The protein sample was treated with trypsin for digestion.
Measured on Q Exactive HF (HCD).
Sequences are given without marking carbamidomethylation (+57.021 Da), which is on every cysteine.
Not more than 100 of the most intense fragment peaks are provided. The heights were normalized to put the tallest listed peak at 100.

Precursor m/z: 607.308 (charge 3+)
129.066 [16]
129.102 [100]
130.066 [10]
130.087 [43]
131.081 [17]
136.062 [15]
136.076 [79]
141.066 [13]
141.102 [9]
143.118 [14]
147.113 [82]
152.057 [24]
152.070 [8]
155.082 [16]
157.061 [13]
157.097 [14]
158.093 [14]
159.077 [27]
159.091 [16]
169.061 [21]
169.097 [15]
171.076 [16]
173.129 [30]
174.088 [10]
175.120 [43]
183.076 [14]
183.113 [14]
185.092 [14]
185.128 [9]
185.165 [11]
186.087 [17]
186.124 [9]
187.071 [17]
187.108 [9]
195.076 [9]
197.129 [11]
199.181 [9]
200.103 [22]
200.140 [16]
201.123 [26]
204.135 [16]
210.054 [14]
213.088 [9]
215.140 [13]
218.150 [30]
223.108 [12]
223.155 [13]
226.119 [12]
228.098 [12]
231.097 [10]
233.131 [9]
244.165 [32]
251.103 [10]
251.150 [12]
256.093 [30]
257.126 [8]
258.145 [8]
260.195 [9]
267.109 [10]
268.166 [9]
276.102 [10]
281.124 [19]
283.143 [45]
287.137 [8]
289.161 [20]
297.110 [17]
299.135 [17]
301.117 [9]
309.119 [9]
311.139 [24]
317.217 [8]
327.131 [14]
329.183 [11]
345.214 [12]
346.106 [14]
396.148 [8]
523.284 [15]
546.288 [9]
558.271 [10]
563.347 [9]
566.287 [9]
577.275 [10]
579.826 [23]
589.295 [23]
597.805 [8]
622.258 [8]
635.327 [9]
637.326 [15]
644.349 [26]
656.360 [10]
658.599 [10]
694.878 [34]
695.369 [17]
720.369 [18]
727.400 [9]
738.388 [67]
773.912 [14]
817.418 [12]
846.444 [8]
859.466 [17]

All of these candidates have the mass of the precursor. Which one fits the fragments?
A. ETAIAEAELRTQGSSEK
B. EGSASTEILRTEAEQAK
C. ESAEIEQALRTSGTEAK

B
In terms of matched b and y ions, the counts are 2 for A, 11 for B and 2 for C.

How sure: 0.99
Assigned peaks:
129.102 → y1-H2O
147.113 → y1
738.388 → y13 2+
130.087 → y1-NH3
694.878 → y12 2+
218.150 → y2
256.093 → b3-H2O
159.077 → a2
201.123 → y2-NH3
644.349 → y11 2+
579.826 → y10 2+
169.061 → b2-H2O
187.071 → b2
200.140 → y2-H2O
523.284 → y9 2+
773.912 → y14 2+
327.131 → b4-H2O
817.418 → y15 2+
329.183 → y3-NH3
546.288 → y5